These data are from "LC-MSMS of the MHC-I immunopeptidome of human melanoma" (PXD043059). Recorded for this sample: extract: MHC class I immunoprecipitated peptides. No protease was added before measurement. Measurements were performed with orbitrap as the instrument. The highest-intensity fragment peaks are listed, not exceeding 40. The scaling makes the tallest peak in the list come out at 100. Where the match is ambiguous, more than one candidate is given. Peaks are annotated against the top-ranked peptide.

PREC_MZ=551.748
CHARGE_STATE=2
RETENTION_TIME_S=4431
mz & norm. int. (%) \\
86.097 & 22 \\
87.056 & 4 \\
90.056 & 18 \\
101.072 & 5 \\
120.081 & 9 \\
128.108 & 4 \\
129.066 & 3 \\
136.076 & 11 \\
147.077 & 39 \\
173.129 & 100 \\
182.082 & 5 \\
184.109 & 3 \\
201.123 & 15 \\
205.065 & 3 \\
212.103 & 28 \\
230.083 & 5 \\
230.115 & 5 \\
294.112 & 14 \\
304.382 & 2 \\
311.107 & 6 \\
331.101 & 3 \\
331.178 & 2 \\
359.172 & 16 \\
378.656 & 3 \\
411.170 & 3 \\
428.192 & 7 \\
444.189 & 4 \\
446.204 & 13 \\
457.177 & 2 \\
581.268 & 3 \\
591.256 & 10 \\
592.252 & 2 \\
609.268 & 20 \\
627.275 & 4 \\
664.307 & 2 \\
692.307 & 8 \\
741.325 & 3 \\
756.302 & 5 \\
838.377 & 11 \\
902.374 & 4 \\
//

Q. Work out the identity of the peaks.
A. 86.097 imm(L/I), 87.056 imm(N), 90.056 y1, 120.081 imm(F), 129.066 y2-H2O, 136.076 imm(Y), 147.077 y2, 173.129 a2, 184.109 int(PN-CO), 201.123 b2, 205.065 int(M[+15.9949]G), 212.103 int(PN), 230.115 y3-CH4SO, 294.112 y3, 311.107 int(YM[+15.9949]), 359.172 int(PNF), 446.204 int(PNFS), 457.177 y4, 609.268 int(PNFSY), 627.275 y6-CH4SO, 741.325 y7-CH4SO, 756.302 int(PNFSYM[+15.9949]), 838.377 y8-CH4SO, 902.374 y8

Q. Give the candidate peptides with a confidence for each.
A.
- SIPNFSYM[+15.9949]GA [confident, 99%]

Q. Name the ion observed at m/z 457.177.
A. The ion observed at m/z 457.177 is y4. It represents the last 4 residues (YMGA), charge 1+.

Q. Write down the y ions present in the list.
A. y1, y2, y3, y4 and y8.

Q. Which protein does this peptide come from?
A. Polyadenylate-binding protein-interacting protein 1 (PAIP1, Q9H074), residues 210 to 219.

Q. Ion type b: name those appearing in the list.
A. b2.